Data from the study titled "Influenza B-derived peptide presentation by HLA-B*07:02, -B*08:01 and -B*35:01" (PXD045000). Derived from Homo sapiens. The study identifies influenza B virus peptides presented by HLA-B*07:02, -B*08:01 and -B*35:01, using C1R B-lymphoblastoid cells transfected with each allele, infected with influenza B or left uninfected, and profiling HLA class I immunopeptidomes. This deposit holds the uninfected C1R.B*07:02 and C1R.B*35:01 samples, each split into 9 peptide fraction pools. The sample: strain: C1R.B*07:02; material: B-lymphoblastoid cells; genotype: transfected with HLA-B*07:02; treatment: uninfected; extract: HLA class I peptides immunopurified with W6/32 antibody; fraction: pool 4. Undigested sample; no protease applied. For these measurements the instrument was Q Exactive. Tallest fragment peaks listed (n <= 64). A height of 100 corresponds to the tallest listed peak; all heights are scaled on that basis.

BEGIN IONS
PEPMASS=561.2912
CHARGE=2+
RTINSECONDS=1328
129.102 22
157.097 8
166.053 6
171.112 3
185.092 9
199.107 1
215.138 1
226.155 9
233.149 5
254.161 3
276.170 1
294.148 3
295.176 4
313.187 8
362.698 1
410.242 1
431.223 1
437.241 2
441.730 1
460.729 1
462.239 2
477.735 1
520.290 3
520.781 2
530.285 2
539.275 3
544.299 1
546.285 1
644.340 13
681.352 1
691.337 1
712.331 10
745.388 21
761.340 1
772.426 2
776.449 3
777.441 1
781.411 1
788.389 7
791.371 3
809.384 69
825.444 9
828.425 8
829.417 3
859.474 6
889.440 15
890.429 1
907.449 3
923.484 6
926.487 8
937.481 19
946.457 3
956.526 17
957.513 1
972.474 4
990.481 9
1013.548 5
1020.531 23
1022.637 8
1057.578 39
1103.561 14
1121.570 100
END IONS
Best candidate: SPKPPSSFKM[Oxidation], probability 90%
Modifications: oxidation on M10 | Elemental formula: C50H80N12O15S | Precursor error: +8.2 ppm | Intensity explained: 56% | Backbone bonds with an ion: 6 of 9 | From protein: Denticleless protein homolog (DTL, Q9NZJ0) | Residues: 490-499 | Measured neutral mass: 1120.568 Da
Ion assignments: 166.05 [y1], 294.15 [y2], 712.33 [y6], 809.38 [y7], 937.48 [y8], 185.09 [b2], 313.19 [b3], 410.24 [b4], 681.35 [b7], 828.43 [b8], 956.53 [b9], 745.39 [y7-CH4SO], 791.37 [y7-H2O], 460.73 [y8-NH3²⁺], 295.18 [b3-H2O], 157.10 [a2], 1121.57 [precursor], 644.34 [internal PPSSFK]